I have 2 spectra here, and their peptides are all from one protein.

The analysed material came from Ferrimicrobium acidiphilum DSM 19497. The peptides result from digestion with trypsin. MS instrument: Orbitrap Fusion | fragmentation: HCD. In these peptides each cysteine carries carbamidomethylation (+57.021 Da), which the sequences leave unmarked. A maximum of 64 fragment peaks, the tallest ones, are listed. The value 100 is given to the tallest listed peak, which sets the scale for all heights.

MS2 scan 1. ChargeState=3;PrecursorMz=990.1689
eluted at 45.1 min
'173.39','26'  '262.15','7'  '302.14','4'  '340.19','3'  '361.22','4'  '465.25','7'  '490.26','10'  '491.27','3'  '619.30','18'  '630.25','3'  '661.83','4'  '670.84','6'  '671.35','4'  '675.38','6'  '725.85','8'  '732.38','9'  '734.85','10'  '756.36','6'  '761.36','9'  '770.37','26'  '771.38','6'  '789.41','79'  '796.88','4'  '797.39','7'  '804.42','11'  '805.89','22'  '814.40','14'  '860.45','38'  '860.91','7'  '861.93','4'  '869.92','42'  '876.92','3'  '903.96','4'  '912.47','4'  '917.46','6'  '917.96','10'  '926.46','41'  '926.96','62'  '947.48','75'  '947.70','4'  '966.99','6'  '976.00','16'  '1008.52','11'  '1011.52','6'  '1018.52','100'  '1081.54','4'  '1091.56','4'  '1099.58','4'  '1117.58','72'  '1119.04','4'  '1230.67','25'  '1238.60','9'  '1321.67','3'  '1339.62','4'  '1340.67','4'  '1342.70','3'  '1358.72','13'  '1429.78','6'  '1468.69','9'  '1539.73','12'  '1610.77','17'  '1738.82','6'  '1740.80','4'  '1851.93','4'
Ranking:
  VHIDPLEGFTETEAAQLVASAGIEEVSR - 99%
Peaks accounted for:
1018.52	y10
789.41	y7
947.48	y9
1117.58	y11
926.96	b17^2 13C
869.92	b16^2
926.46	b17^2
860.45	y8
770.37	b14^2
1230.67	y12
805.89	b15^2
619.30	y5
1610.77	b15
976.00	b18^2
1358.72	y13
1539.73	b14
804.42	b7
1008.52	b9
490.26	y4
917.96	b17-NH3^2
734.85	b13^2
1468.69	b13
1238.60	b11
761.36	b14-H2O^2
732.38	y6
725.85	b13-H2O^2
262.15	y2
465.25	b4
797.39	b15-H2O^2 13C
860.91	b16-H2O^2
966.99	b18-H2O^2
1011.52	b19^2
1429.78	y14
917.46	b17-H2O^2
1738.82	b16
675.38	b6
796.88	b15-H2O^2
1091.56	b10-H2O
361.22	y3
671.35	y13-NH3^2
1099.58	y11-H2O
1081.54	b21-H2O^2
302.14	internal TEA
1851.93	b17
340.19	internal PLE

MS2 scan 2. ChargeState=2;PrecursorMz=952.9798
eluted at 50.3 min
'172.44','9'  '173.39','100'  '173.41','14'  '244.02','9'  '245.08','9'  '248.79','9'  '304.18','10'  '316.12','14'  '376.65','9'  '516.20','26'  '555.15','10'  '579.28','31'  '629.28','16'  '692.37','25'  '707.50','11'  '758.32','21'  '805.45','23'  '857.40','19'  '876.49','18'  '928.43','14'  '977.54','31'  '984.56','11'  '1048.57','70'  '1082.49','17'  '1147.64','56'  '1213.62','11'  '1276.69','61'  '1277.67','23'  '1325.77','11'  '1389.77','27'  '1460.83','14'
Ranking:
  DEAEALEVATAILGM[Oxidation]DIK - 99%
Peaks accounted for:
1048.57	y10
1276.69	y12
1147.64	y11
579.28	y5
977.54	y9
1389.77	y13
516.20	b5
692.37	y6
805.45	y7
758.32	b7
857.40	b8
876.49	y8
1082.49	b11-H2O
629.28	b6
316.12	b3
1460.83	y14
928.43	b9
1325.77	y13-CH4SO
1213.62	b12
245.08	b2

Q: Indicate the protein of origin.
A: Succinate--CoA ligase [ADP-forming] subunit beta (sucC, A0A0D8FTE7).

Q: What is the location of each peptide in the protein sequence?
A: DEAEALEVATAILGMDIK (64-81), VHIDPLEGFTETEAAQLVASAGIEEVSR (139-166).

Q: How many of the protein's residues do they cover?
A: Coverage 12% (46/383 residues).